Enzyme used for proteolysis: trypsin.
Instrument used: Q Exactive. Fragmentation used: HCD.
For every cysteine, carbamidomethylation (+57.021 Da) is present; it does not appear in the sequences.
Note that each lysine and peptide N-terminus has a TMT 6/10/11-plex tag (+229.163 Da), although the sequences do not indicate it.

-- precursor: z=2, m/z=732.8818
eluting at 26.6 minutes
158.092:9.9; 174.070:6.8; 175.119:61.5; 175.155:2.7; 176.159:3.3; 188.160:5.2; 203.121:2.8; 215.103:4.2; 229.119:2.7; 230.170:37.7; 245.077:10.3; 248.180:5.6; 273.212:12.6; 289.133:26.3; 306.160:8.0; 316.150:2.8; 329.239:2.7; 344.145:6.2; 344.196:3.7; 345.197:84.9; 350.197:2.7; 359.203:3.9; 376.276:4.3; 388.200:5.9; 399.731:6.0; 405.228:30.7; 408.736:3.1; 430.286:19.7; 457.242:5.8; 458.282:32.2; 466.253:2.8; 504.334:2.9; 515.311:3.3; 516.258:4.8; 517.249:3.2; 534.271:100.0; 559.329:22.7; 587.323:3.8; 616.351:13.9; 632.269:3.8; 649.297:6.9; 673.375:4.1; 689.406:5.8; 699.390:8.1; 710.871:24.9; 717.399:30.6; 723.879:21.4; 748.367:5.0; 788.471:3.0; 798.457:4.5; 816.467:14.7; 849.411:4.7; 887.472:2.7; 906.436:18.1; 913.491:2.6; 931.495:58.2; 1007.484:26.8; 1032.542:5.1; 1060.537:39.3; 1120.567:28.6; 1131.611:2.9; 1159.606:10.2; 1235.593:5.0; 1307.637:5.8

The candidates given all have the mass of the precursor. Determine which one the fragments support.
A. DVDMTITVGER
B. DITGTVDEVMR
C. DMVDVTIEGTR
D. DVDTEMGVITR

Final answer: B, DITGTVDEVMR. Matched ions (b and y): 3 for A, 19 for B, 3 for C and 3 for D.

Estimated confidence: high
Fragment assignments: 534.271 -> y4; 345.197 -> b1; 175.119 -> y1; 931.495 -> b7; 1060.537 -> b8; 230.170 -> cleaved tag; 458.282 -> b2; 405.228 -> y3; 717.399 -> b5; 1120.567 -> y10; 1007.484 -> y9; 289.133 -> y2-NH3; 559.329 -> b3; 723.879 -> p-H2O^2; 430.286 -> a2; 906.436 -> y8; 816.467 -> b6; 616.351 -> b4; 245.077 -> int. DE; 1159.606 -> b9; 158.092 -> y1-NH3; 699.390 -> b5-H2O; 306.160 -> y2; 649.297 -> y5; 344.145 -> int. VDE; 388.200 -> y3-NH3; 689.406 -> a5; 1032.542 -> a8; 748.367 -> y6; 516.258 -> y4-H2O; 849.411 -> y7; 798.457 -> b6-H2O; 215.103 -> int. VD; 632.269 -> y5-NH3; 517.249 -> y4-NH3; 788.471 -> a6; 1131.611 -> a9; 316.150 -> y5-H2O^2; 229.119 -> int. EV; 913.491 -> b7-H2O